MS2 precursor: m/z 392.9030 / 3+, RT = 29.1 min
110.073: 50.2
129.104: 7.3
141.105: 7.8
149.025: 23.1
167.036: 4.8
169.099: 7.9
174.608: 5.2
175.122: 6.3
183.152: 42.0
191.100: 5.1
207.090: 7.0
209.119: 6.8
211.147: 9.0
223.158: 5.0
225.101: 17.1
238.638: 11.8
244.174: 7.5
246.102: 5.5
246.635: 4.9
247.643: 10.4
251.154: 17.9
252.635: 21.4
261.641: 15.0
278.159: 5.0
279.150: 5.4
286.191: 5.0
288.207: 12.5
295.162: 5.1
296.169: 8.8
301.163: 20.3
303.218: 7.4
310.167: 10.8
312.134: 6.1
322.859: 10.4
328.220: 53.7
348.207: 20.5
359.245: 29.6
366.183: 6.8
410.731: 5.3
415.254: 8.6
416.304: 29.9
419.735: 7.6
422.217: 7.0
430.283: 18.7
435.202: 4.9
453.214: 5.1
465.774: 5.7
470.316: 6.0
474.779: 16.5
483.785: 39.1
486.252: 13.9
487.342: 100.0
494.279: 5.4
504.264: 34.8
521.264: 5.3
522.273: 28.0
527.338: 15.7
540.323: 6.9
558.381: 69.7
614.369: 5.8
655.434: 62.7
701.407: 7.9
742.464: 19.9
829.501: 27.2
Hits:
1. PLHSSPAALRK (0.99)
Modifications: none
Calculated mass: 1175.6775 Da
Precursor error: +8.2 ppm
Backbone bonds with an ion: 9 of 10
From protein: Speriolin-like protein (SPATC1L, Q9H0A9)
Position in protein: 295-305
Peak identities: {"y4": 487.34, "y5": 558.38, "y6": 655.43, "y6^2+": 328.22, "immonium H": 110.07, "a2": 183.15, "y9^2+": 483.79, "b5-H2O": 504.26, "y3": 416.30, "b5": 522.27, "y8": 829.50, "b5-H2O^2+": 252.64, "b3": 348.21, "b6-H2O^2+": 301.16, "y7": 742.46, "LH internal": 251.15, "HS internal": 225.10, "y9-H2O^2+": 474.78, "b5^2+": 261.64, "b6^2+": 310.17, "y9^3+": 322.86, "b2": 211.15, "y8^2+": 415.25, "PA internal": 169.10, "PA-CO internal": 141.11, "y4^2+": 244.17, "y2": 303.22, "y1-H2O": 129.10, "HS-H2O internal": 207.09, "y10^2+": 540.32, "b4-H2O^2+": 209.12, "HSS internal": 312.13, "y4-NH3": 470.32, "a5": 494.28, "b3^2+": 174.61, "y2-NH3": 286.19, "LH-CO internal": 223.16}

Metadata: The sample originates from Homo sapiens. Fragmentation was carried out by HCD.